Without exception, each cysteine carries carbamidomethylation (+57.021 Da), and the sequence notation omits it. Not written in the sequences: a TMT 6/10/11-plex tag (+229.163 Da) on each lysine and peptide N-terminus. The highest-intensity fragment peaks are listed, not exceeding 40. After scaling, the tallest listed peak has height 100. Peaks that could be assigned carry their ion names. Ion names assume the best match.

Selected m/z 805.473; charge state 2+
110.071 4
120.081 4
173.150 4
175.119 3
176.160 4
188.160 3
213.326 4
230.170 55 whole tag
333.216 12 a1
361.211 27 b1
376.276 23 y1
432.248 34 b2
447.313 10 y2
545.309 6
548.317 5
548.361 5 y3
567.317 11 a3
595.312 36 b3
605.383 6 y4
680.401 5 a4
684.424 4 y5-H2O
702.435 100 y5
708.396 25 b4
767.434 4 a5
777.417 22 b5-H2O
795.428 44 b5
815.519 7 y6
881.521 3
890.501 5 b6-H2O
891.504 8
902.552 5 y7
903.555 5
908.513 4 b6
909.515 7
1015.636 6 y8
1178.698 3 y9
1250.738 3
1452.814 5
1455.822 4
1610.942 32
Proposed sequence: MAYLSIPGTAK
Confidence in the match: confident, 99%
PTMs: only the fixed ones
Chemical formula: C68[13C]8H126N14[15N]2O19S
Backbone bonds with an ion: 10 of 10
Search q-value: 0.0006
Source protein: Calcium-activated chloride channel regulator 4 (CLCA4, Q14CN2)
Residues: 551-561
Species: Homo sapiens
Measured neutral mass: 1608.931 Da
Order not shown by the fragments: none

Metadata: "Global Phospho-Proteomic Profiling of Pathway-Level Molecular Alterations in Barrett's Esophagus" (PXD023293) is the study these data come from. The sample analysed here came from Homo sapiens. Sample conditions: material: esophageal biopsy; multiplexed: Barrett's esophagus, paired adjacent normal and non-Barrett's control biopsies. The digestion used trypsin. Tandem mass spectra were obtained on Q Exactive HF-X. These are deconvoluted peaks, so an ion of higher charge, the precursor included, can appear at its 1+ m/z.